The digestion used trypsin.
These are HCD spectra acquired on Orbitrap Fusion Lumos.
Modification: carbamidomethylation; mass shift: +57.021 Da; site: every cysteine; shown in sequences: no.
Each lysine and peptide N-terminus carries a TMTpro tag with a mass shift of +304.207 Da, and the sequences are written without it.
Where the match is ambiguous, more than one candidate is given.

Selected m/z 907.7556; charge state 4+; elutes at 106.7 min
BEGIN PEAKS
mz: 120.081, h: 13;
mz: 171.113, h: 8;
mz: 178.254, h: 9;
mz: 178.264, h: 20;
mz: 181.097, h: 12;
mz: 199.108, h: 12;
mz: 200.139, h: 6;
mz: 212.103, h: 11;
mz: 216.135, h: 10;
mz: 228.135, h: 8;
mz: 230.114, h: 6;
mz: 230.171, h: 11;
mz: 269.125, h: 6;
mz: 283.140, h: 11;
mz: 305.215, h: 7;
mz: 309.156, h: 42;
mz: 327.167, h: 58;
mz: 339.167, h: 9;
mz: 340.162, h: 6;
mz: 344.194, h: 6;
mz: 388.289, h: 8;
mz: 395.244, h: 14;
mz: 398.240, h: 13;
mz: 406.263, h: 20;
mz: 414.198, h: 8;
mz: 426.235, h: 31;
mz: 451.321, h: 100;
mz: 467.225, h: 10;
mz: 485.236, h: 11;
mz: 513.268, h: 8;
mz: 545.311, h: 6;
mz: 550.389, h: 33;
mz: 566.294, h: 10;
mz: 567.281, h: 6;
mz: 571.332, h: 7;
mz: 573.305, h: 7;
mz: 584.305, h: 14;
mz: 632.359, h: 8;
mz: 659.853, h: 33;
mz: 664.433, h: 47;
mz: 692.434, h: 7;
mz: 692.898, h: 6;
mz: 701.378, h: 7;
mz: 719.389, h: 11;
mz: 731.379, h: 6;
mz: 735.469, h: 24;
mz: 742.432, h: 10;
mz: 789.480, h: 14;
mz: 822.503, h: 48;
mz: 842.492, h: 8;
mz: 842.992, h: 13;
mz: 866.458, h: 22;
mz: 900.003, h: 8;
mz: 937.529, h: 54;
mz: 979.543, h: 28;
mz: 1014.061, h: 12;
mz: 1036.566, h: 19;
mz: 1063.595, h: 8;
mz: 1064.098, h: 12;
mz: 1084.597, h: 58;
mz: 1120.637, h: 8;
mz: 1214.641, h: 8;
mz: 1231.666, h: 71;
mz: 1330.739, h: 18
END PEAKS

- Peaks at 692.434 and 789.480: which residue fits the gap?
  The residue matching the gap of 97.046 is proline (P), residue mass 97.053.

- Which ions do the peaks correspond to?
  y1 451.321 | y4 692.434 | y5 789.480 | y5++ 395.244 | y9++ 571.332 | y11++ 692.898 | y12++ 742.432 | y14++ 842.492 | y15++ 900.003 | y17++ 1014.061 | y18++ 1063.595 | b1 406.263 | b3 632.359 | b4 719.389 | b5 866.458 | b6 979.543 | b7 1036.566 | b4-H2O 701.378 | internal-GPN 269.125 | internal-PNA 283.140 | internal-PPGS 339.167 | internal-GPNA 340.162 | Imm-F 120.081 | tag ion 305.215 | y14++ isotope 842.992 | y18++ isotope 1064.098

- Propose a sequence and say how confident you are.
  TPESFLGPNAALVDLDSLVSRPGPTPPGSK (99%)

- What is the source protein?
  Epsin-1 (Epn1, Q80VP1), residues 469 to 498.